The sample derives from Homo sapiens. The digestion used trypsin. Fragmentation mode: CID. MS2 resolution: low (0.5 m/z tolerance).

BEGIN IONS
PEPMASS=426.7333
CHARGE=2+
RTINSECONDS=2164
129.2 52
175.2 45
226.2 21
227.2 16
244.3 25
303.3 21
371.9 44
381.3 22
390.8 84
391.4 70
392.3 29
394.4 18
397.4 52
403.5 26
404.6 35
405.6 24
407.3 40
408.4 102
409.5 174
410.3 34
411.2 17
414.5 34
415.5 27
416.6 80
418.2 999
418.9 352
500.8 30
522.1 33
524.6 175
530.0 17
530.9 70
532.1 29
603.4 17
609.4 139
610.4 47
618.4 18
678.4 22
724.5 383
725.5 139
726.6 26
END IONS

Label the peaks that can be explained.
175.2 → y1 +R
609.4 → y5
724.5 → y6 +D
244.3 → b2 +KD
678.4 → b6
226.2 → b2-18
303.3 → a3
610.4 → y5 iso1
725.5 → y6 iso1

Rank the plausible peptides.
KDSSFIR, probability 99%

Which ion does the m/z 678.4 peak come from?
m/z 678.4 corresponds to b6, i.e. the first 6 residues (KDSSFI), charge 1+.

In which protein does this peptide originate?
Complement component C6 (C6, P13671), residues 309 to 315.